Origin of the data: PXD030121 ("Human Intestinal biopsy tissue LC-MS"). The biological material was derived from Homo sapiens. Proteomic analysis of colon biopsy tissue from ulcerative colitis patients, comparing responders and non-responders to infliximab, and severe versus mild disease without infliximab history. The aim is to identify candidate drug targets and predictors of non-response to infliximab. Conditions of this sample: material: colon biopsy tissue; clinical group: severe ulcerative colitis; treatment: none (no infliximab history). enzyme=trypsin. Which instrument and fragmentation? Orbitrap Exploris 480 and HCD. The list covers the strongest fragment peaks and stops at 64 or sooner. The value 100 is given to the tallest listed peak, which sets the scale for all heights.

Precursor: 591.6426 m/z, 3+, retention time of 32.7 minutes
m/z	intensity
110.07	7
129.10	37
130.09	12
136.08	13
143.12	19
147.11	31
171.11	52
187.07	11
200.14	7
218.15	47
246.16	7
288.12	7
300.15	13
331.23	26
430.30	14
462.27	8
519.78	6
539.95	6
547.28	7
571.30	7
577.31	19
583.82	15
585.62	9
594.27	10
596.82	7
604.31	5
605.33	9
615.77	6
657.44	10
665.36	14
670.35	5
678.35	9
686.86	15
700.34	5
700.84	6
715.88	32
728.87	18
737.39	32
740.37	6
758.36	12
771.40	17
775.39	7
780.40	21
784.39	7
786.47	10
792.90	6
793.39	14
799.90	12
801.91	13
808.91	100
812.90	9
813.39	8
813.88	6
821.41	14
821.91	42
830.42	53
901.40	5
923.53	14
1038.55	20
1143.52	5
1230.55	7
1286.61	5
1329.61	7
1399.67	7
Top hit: LGETYK[Carbamyl]DHENIVIAK
How sure: good, 90%
Could also be: none
Mods: carbamylation on K6; Precursor mass error: -2.5 ppm; Explained intensity: 60%; Bond coverage: 13 of 14; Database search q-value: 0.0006; Protein match: Protein disulfide-isomerase (P4HB, P07237); Position in protein: 410-424; Species: Homo sapiens; Precursor neutral mass: 1771.906 Da
Identified fragments: 110.07 H immonium, 129.10 y1-H2O, 130.09 y1-NH3, 136.08 Y immonium, 143.12 a2, 147.11 y1, 171.11 b2, 187.07 int. GE, 200.14 y2-H2O, 218.15 y2, 288.12 int. GET, 300.15 b3, 331.23 y3, 430.30 y4, 462.27 y8++, 519.78 y9++, 596.82 y10-NH3++, 605.33 y10++, 615.77 b10++, 678.35 y11-NH3++, 686.86 y11++, 728.87 y12-NH3++, 737.39 y12++, 786.47 y7, 792.90 y13-H2O++, 793.39 y13-NH3++, 801.91 y13++, 821.41 y14-H2O++, 821.91 y14-NH3++, 830.42 y14++, 923.53 y8, 1038.55 y9